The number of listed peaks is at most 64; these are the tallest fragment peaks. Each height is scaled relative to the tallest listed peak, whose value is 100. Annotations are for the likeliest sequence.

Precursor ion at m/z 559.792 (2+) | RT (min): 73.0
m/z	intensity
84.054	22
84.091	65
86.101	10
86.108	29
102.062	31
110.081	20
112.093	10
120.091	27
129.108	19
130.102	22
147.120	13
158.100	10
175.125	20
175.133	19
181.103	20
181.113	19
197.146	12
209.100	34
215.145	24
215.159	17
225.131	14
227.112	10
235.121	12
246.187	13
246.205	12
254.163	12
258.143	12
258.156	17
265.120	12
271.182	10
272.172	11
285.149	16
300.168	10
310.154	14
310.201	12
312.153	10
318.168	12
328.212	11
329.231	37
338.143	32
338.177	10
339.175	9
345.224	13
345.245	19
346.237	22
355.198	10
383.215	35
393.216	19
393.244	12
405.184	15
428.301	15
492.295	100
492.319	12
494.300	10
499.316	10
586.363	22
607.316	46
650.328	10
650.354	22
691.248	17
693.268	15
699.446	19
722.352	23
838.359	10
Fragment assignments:
mz,ion
393.216,y3
492.295,y4
650.354,y6
Likeliest peptide: EPEISAVM(ox)VK, probability 90%
Chemical formula: C48H83N11O17S; Monoisotopic mass: 1117.5689 Da; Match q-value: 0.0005; Observed mass: 1117.569 Da; Order taken from the database: E1-I4, S5-A6, M8-K10
Another precursor seems to contribute: KGNM(ox)EDM(ox)DDDFGLR [z=3] - b3 300.168, y3 345.224, y5 607.316, y6 722.352

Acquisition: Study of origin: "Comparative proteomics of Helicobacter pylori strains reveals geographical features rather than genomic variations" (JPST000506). Experimental condition: organism: Helicobacter pylori. The digestion used trypsin.